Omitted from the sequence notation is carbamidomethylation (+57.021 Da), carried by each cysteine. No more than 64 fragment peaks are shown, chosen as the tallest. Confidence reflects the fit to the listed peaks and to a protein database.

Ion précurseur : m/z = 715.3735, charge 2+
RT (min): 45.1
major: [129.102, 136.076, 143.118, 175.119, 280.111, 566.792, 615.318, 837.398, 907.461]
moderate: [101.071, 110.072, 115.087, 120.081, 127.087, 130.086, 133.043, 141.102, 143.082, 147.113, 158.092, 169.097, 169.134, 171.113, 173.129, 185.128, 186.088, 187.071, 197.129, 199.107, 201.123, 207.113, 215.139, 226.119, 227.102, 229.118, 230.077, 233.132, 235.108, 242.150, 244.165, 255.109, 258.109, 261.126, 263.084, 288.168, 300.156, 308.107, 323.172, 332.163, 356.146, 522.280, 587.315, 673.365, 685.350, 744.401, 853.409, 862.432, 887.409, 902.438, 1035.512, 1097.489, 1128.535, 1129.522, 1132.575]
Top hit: LSPPQYAGEIQAR (prob. 0.90)
Elemental formula: C63H100N18O20
Error: -2.6 ppm
From protein: Uncharacterized protein (PANT1444_LOCUS9514, A0A7S0EJT5)
Organism: Phaeocystis antarctica
Fragment assignments: 101.07 [imm. Q], 136.08 [imm. Y], 158.09 [y(1)-NH3], 173.13 [a(2)], 175.12 [y(1)], 201.12 [b(2)], 258.11 [internal AGE], 300.16 [internal GEI], 323.17 [internal PPQ], 566.79 [y(10)++], 615.32 [y(11)++], 673.37 [y(6)], 744.40 [y(7)], 907.46 [y(8)], 1132.58 [y(10)]

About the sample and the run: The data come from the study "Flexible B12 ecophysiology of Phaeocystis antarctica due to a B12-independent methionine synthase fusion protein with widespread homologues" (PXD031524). The sample originates from Phaeocystis antarctica. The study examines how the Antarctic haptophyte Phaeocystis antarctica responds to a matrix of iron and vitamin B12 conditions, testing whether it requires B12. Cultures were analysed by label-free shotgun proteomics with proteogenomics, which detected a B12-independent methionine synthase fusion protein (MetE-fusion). The enzyme used for digestion was trypsin. Note that the instrument was Q Exactive.